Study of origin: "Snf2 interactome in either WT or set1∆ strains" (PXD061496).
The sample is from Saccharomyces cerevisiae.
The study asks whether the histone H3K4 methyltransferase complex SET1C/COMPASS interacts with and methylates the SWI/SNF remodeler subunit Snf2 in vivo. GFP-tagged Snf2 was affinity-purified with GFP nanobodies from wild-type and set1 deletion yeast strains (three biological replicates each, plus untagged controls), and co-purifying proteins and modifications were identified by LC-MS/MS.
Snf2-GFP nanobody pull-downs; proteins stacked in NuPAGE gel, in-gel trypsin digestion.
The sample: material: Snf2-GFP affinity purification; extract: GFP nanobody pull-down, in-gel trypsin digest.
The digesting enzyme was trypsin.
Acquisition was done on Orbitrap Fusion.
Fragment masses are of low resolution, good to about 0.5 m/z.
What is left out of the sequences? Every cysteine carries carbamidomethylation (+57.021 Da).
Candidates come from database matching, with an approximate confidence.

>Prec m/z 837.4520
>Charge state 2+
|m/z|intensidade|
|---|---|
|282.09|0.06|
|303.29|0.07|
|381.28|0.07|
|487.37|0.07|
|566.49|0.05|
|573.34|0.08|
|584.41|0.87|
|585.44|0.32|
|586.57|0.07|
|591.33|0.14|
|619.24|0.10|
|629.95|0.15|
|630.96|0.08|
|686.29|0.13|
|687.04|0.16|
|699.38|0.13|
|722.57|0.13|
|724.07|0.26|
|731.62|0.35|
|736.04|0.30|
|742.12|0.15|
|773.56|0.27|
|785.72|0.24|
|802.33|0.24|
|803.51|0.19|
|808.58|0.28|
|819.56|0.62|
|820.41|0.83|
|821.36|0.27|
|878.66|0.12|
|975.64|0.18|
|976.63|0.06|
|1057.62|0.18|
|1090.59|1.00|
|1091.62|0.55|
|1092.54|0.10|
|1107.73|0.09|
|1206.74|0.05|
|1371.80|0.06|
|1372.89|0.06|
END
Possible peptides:
- PDGVVVHRDDPALVGK, firm
Elemental formula: C73H120N22O23
Theoretical neutral mass: 1672.8897 Da
Error: -0.1 ppm
Explained intensity: 51%
Bonds covered: 9 of 15
From protein: Transcription regulatory protein SNF6 (SNF6, P18888)
Protein positions: 201-216
Protein's organism: Saccharomyces cerevisiae
Measured neutral mass: 1672.889 Da
Cleavage: one end was not made by the enzyme
Stretches of unproven order: P1-D2, G3-V5, H7-D9, G15-K16
Matched peaks: 1090.59 (b10); 584.41 (y6); 1091.62 (b10 iso1); 731.62 (y14(2+)); 585.44 (y6 iso1); 736.04 (b14(2+)); 975.64 (b9); 629.95 (b12(2+)); 686.29 (b7-H2O); 722.57 (y14-H2O(2+)); 699.38 (y7); 1107.73 (y10); 303.29 (y3); 487.37 (y5); 1372.89 (b13 iso1); 976.63 (b9 iso1); 1371.80 (b13); 1206.74 (y11); 566.49 (y6-H2O)